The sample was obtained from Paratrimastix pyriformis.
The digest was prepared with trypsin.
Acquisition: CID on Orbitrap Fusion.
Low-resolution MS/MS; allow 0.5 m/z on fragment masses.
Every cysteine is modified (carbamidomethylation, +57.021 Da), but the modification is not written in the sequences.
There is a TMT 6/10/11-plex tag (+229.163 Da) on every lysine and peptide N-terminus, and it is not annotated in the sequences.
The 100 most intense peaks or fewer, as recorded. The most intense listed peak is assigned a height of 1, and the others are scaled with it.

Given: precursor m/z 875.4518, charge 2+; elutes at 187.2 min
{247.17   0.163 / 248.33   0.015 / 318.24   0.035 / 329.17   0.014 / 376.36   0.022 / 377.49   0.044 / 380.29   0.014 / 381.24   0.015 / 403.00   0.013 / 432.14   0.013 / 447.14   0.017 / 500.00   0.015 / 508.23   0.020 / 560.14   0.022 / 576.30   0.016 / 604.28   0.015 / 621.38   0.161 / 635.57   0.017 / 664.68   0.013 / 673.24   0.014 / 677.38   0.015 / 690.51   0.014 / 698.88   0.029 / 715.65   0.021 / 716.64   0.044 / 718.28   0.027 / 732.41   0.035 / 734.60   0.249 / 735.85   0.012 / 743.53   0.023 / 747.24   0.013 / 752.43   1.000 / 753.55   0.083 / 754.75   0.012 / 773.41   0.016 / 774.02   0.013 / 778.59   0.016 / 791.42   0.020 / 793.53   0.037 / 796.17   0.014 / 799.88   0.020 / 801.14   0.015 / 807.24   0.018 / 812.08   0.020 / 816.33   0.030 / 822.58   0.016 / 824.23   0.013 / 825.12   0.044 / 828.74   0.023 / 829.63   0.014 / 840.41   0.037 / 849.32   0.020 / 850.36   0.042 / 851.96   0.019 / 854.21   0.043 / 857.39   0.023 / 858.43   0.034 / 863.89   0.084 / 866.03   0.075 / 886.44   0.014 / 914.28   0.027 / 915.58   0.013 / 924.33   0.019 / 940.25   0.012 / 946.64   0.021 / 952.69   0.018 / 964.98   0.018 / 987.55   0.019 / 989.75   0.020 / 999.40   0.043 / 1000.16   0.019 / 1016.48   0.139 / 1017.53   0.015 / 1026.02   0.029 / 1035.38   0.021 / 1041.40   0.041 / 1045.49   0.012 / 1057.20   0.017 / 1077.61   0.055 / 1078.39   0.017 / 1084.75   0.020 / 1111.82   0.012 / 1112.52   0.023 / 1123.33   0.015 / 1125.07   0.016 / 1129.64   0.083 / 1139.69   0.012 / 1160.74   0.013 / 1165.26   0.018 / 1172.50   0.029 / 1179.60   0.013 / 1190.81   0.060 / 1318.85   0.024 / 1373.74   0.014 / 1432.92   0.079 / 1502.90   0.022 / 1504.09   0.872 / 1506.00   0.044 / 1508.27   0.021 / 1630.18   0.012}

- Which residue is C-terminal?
  Methionine, symbol M.

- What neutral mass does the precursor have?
  The value is 1748.889 Da, the product of (m/z − 1.00728) and 2.

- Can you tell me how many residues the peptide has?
  Its length is 13 residues.

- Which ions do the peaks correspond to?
  247.17	y2 +PM
318.24	y3 +A
560.14	y5 +QN
1016.48	y9
1129.64	y10 +L
377.49	b1 +F
621.38	b3 +MI
734.60	b4 +L
946.64	b6 +PD
1077.61	b7 +M
1190.81	b8 +L
1318.85	b9 +Q
1432.92	b10 +N
1504.09	b11 +A
999.40	y9-NH3
1112.52	y10-NH3
716.64	b4-H2O
1017.53	y9 isotope

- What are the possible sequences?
  FMILPDMLQNAPM
Confidence: 0.99

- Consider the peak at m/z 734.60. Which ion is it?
  m/z 734.60, ion b4, the first 4 residues (FMIL), charge 1+.

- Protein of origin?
  Small nuclear ribonucleoprotein Sm D3 (PAPYR_3121, A0ABQ8UPX6), residues 70 to 82.

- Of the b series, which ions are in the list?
  b1, b3, b4, b6, b7, b8, b9, b10 and b11.